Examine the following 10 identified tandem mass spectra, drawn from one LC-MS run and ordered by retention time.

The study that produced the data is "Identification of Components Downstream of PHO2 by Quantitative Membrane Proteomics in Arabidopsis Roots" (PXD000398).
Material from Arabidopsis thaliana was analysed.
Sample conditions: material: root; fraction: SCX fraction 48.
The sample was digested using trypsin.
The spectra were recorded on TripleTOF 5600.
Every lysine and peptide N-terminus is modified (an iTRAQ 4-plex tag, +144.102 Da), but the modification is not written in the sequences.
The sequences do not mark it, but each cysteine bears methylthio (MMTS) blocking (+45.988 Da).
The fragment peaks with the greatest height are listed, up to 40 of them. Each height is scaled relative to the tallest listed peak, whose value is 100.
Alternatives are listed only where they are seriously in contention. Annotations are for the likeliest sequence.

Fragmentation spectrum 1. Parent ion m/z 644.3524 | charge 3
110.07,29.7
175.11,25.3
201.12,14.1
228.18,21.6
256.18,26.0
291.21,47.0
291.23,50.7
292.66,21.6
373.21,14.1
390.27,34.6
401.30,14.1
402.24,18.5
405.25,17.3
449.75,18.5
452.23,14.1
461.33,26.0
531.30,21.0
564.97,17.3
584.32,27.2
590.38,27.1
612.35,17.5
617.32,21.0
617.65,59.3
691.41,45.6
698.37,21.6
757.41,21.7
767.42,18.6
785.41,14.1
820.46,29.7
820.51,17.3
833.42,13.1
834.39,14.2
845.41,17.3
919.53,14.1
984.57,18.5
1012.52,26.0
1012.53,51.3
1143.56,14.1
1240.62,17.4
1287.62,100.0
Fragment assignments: {"y3": 461.33, "y5": 691.41, "y6": 820.46, "y7": 919.53, "b4": 584.32, "b4 2+": 292.66, "b5": 698.37, "b6": 785.41, "b7 2+": 449.75, "b8": 1012.53, "b10": 1240.62, "a6": 757.41}
Matches:
* RPADNSINVETEAVK (0.99)
Elemental formula: C76[13C]6H139N23[15N]2O28
Backbone bonds with an ion: 8 of 14
Order taken from the database: R1-D4, T11-E12, A13-K15

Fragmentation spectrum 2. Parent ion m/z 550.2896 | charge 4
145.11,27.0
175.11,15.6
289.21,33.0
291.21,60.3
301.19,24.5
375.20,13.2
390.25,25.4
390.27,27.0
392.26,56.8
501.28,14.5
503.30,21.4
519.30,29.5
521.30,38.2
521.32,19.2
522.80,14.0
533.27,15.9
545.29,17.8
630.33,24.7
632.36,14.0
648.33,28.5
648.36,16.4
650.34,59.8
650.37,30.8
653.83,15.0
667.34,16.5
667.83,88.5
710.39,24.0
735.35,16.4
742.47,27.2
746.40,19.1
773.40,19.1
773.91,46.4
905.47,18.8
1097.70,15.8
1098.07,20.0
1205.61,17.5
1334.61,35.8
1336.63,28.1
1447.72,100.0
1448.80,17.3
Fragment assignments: {"y1": 291.21, "y2": 392.26, "y3": 521.30, "y4": 650.34, "b2": 375.20, "b4": 533.27, "b10": 1336.63, "y3-H2O": 503.30, "cleaved tag": 145.11}
Matches:
* TEGTSGEKEEIVEETK (0.90)
Elemental formula: C84[13C]9H156N21[15N]3O36
Backbone bonds with an ion: 7 of 15
Order taken from the database: T1-E2, G3-T4, S5-E10, I11-V12

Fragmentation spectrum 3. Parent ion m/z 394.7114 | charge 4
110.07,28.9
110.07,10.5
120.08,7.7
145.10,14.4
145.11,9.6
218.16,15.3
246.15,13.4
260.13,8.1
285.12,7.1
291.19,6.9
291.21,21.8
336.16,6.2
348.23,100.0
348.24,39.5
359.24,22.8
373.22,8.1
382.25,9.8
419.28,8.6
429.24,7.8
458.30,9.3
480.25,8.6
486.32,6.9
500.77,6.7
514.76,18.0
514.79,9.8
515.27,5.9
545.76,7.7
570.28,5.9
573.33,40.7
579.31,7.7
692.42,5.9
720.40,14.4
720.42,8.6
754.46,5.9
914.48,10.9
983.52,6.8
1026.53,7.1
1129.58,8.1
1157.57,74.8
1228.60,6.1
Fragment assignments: {"y1": 291.21, "y2": 348.24, "y3": 419.28, "b1": 246.15, "b2": 359.24, "b3": 458.30, "b4": 573.33, "b5": 720.40, "b6 2+": 429.24, "b7": 914.48, "b8 2+": 514.76, "b9": 1157.57, "b10": 1228.60, "b9-H2O 2+": 570.28, "a1": 218.16, "H immonium": 110.07}
Matches:
* TLVDFHGNEAGK (0.99)
Elemental formula: C64[13C]6H110N18[15N]2O21
Backbone bonds with an ion: 11 of 11
Order taken from the database: none

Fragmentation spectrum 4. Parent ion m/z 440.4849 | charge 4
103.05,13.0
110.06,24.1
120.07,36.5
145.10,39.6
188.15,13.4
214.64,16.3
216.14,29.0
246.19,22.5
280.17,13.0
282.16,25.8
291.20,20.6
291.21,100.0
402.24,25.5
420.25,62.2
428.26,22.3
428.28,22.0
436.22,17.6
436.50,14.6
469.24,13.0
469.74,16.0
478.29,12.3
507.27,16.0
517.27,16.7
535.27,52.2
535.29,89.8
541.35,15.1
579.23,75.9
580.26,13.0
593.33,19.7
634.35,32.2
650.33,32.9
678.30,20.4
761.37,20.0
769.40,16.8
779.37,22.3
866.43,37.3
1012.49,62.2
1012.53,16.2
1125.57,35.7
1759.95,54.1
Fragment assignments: {"y1": 291.21, "y2": 420.25, "y3": 535.29, "y4": 634.35, "b3": 478.29, "b4": 593.33, "b5": 650.33, "b9": 1012.49, "b10": 1125.57, "y3-H2O": 517.27, "b7-H2O": 866.43, "b8-H2O 2+": 469.24, "precursor-NH3 4+": 436.22}
Matches:
* HPVDGFSAGLVDEK (0.99)
Elemental formula: C73[13C]6H123N19[15N]2O24
Backbone bonds with an ion: 8 of 13
Order taken from the database: H1-V3, F6-G9

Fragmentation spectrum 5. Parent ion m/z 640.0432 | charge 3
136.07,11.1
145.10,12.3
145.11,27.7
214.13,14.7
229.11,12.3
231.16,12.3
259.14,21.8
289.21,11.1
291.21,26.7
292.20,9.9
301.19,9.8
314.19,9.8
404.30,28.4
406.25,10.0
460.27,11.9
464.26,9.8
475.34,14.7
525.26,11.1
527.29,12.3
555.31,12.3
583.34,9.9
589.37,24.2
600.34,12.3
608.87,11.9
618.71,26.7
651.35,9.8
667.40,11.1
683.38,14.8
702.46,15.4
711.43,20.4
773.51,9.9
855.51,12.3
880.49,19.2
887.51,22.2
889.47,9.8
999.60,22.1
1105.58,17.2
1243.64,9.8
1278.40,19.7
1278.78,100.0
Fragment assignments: {"y1": 291.21, "y2": 404.30, "y3": 475.34, "y4": 589.37, "y5": 702.46, "y6": 773.51, "y8": 999.60, "b5 2+": 460.27, "b4-CH4SO": 583.34, "a1": 231.16, "precursor-CH4SO 3+": 618.71, "cleaved tag": 145.11}
Matches:
* NM(ox)QLKPEALNALK (0.99)
Elemental formula: C76[13C]9H148N21[15N]3O23S
Backbone bonds with an ion: 7 of 12
Order taken from the database: N1-K5, P6-E7

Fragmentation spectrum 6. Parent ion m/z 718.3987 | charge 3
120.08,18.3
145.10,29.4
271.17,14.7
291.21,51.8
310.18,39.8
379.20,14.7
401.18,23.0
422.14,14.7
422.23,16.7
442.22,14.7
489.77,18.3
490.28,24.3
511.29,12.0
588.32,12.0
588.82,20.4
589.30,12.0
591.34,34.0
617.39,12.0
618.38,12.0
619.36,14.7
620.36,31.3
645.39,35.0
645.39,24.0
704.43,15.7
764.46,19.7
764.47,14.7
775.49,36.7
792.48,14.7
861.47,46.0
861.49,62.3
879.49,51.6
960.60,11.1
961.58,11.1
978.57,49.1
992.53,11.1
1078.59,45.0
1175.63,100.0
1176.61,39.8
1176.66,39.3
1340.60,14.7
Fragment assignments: {"y5": 591.34, "y6": 704.43, "y10": 1078.59, "y11": 1175.63, "y11 2+": 588.32, "b4": 645.39, "b5": 792.48, "b6": 879.49, "b7": 978.57, "b6-H2O": 861.49, "a5": 764.47, "F immonium": 120.08}
Matches:
* KGGNFSVPSSEALTTTLR (0.90)
Elemental formula: C88[13C]6H157N25[15N]2O30
Backbone bonds with an ion: 7 of 17
Order taken from the database: K1-N4, S9-A12, T14-R18

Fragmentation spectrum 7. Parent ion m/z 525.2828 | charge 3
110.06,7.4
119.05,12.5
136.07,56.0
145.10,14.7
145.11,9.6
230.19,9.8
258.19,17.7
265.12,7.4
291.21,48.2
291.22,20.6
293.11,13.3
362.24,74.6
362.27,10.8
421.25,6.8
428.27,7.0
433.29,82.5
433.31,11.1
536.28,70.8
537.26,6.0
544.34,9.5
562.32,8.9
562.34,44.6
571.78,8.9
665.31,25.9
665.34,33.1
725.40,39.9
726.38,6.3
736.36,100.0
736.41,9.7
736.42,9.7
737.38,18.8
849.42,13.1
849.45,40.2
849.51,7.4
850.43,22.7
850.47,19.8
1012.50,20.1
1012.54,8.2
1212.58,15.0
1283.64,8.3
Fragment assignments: {"y1": 291.21, "y2": 362.24, "y3": 433.29, "y4": 562.34, "y5": 725.40, "b1": 258.19, "b2": 421.25, "b3": 536.28, "b4": 665.31, "b5": 736.36, "b6": 849.45, "b7": 1012.50, "b9": 1212.58, "b10": 1283.64, "a1": 230.19}
Matches:
* LYDEALYEAAK (0.99)
Elemental formula: C67[13C]6H112N14[15N]2O22
Backbone bonds with an ion: 10 of 10
Order taken from the database: none

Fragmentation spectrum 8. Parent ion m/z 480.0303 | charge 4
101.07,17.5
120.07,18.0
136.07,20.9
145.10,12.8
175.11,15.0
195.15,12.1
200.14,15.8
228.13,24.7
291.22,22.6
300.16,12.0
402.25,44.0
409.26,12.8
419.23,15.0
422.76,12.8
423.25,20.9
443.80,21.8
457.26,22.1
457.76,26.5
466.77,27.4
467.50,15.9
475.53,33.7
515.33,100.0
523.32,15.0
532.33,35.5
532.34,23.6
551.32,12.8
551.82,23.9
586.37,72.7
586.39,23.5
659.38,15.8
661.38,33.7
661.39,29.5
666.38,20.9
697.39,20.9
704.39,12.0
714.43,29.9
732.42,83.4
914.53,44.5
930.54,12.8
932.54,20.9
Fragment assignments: {"y3": 402.25, "y4": 515.33, "y5": 586.37, "y6": 714.43, "b2": 532.33, "b3": 661.38, "b4": 732.42, "b5 2+": 423.25, "b6": 932.54, "b6 2+": 466.77, "b7 2+": 523.32, "b8 2+": 551.82, "b10 2+": 666.38, "y6-NH3": 697.39, "b6-H2O": 914.53, "b6-H2O 2+": 457.76, "precursor-H2O 4+": 475.53}
Matches:
* KDEAISIGTQALNLR (0.99)
Elemental formula: C77[13C]6H145N23[15N]2O26
Backbone bonds with an ion: 11 of 14
Order taken from the database: K1-D2, N13-R15

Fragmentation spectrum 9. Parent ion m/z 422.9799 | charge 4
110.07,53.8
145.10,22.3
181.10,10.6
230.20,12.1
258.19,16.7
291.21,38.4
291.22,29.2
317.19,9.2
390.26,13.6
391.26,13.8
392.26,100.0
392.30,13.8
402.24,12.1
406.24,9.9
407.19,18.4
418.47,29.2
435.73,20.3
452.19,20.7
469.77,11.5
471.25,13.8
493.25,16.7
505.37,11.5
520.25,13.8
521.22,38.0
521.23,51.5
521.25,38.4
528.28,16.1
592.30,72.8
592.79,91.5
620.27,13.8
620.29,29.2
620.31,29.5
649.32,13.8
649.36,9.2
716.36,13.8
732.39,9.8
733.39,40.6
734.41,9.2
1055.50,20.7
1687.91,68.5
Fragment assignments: {"y2": 392.26, "y11 2+": 716.36, "b1": 258.19, "b2": 407.19, "b3": 521.23, "b5": 733.39, "b6 2+": 435.73, "b7 2+": 471.25, "b9 2+": 592.79, "b10 2+": 649.32, "y7-H2O 2+": 469.77, "a1": 230.20, "precursor-H2O 4+": 418.47, "internal-HANE": 452.19}
Matches:
* LCNVLHANELTK (0.99)
Elemental formula: C67[13C]6H125N19[15N]2O20S2
Backbone bonds with an ion: 8 of 11
Order taken from the database: V4-L5, N8-E9, T11-K12

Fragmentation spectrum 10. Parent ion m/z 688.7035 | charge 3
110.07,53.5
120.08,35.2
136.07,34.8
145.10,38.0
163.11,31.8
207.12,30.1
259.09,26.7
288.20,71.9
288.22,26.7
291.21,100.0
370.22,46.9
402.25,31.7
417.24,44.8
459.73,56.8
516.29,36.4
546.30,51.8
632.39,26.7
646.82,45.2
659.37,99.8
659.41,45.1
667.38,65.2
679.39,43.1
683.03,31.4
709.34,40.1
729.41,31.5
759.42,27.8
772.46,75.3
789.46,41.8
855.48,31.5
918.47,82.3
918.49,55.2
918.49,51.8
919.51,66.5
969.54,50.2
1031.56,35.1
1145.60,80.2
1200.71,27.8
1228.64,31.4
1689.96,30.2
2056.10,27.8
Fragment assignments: {"y5": 659.37, "y6": 772.46, "b5": 918.47, "b5 2+": 459.73, "b6": 1031.56, "b6 2+": 516.29, "b7": 1145.60, "b8 2+": 646.82, "b8-CH4SO": 1228.64, "a3": 632.39, "precursor-NH3 3+": 683.03}
Matches:
* NKEEELNM(ox)IIEELR (0.90)
Elemental formula: C82[13C]6H150N22[15N]2O30S
Backbone bonds with an ion: 5 of 13
Order taken from the database: N1-E5, I10-R14